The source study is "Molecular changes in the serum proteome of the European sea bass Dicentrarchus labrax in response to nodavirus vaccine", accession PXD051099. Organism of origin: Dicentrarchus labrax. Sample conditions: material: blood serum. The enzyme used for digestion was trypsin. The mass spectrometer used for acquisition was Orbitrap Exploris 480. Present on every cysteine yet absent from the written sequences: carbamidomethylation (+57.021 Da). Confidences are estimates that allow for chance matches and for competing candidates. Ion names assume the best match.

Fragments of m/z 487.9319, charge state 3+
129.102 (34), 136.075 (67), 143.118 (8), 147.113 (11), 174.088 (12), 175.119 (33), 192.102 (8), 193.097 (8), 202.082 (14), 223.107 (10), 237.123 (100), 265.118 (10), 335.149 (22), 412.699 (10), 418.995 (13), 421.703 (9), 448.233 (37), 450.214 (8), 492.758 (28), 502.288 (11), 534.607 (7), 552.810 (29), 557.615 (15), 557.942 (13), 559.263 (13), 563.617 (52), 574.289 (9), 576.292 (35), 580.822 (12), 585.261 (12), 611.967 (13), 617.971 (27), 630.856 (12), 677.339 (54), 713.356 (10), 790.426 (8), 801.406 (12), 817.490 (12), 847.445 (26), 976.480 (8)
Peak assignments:
175.12  y(1)
817.49  y(7)
502.29  y(8)^2+
552.81  y(9)^2+
630.86  y(11)^2+
202.08  b(2)
174.09  a(2)
Possible peptides: {"NSGVTWDTLKGKR": "good, 90%"}
Chemical formula: C63H104N20O20
Mass error: +0.2 ppm
Matched intensity: 15%
Bond coverage: 5 of 12
Precursor neutral mass: 1460.774 Da
Residues whose order the peaks leave open: N1-S2, G3-V4, D7-K12